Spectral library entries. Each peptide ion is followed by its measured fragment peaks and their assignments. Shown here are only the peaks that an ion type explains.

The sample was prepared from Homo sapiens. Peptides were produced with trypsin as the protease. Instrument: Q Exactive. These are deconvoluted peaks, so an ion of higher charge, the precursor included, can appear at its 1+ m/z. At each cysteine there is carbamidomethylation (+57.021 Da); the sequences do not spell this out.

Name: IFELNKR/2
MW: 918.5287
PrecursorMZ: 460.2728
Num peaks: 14
233.165 30 a2
249.124 8 internal FE-28
261.160 11 b2
277.119 11 internal FE
286.188 3 y2-17
303.214 2 y2
400.231 6 y3-17
403.733 7 y6^2+
417.259 12 y3
451.267 5 parent-18^2+
530.342 46 y4
641.371 8 y5-18
659.385 100 y5
806.451 83 y6
Confidence: almost certain, 99%

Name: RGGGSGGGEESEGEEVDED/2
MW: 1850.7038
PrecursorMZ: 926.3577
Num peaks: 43
187.072 20 internal GE
199.072 8 internal ES-18
215.103 10 internal VD
217.082 33 internal ES
241.082 7 internal EE-18
245.077 64 y2-18
259.092 10 internal EE
263.087 7 y2
274.104 3 internal SEG
298.104 10 internal GEE-18
316.114 19 internal GEE
326.135 8 internal EVD-18
328.172 3 b4
344.146 8 internal EVD
360.104 8 y3-18
378.114 6 y3
415.207 6 b5
472.228 6 b6
477.185 3 y4
529.249 8 b7
586.271 13 b8
687.317 14 a9
715.313 46 b9
816.361 24 a10
827.333 4 b10-17
844.356 71 b10
903.392 16 a11
913.379 5 b11-18
931.387 29 b11
1032.435 38 a12
1042.415 13 b12-18
1060.431 72 b12
1099.443 8 b13-18
1117.451 41 b13
1218.499 32 a14
1246.495 64 b14
1347.545 50 a15
1357.532 5 b15-18
1358.519 5 b15-17
1375.539 100 b15
1446.612 27 a16
1474.606 17 b16
1589.640 13 b17
Confidence: almost certain, 99%

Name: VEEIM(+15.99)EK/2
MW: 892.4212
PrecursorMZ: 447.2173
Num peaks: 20
201.123 100 a2
229.118 28 b2
241.081 2 internal EE-18
249.090 2 internal M(+15.99)E-28
258.144 26 y2-18
259.093 10 internal EE
276.156 18 y2
277.085 11 internal M(+15.99)E
340.150 4 b3-18
359.192 34 y3-64
390.172 6 internal EIM(+15.99)
423.191 36 y3
472.278 17 y4-64
536.275 15 y4
601.319 46 y5-64
647.311 4 y5-18
665.312 28 y5
730.361 38 y6-64
776.352 3 y6-18
794.358 28 y6
Confidence: almost certain, 99%

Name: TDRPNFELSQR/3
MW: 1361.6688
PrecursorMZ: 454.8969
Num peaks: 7
368.202 17 internal RPN
373.186 17 b3
390.210 78 y3
503.295 100 y4
584.281 62 b5
703.359 29 a6
731.351 37 b6
Confidence: almost certain, 99%

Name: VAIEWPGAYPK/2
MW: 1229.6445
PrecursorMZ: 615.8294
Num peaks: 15
226.118 52 internal PGA
226.153 11 y2-18
244.165 49 y2
284.197 8 b3
314.170 3 internal AIE
389.181 38 internal PGAY
407.229 23 y3
478.265 5 y4
535.289 9 y5
632.341 100 y6
801.404 2 y7-17
818.424 35 y7
929.450 4 y8-18
947.457 12 y8
1060.546 4 y9
Confidence: almost certain, 99%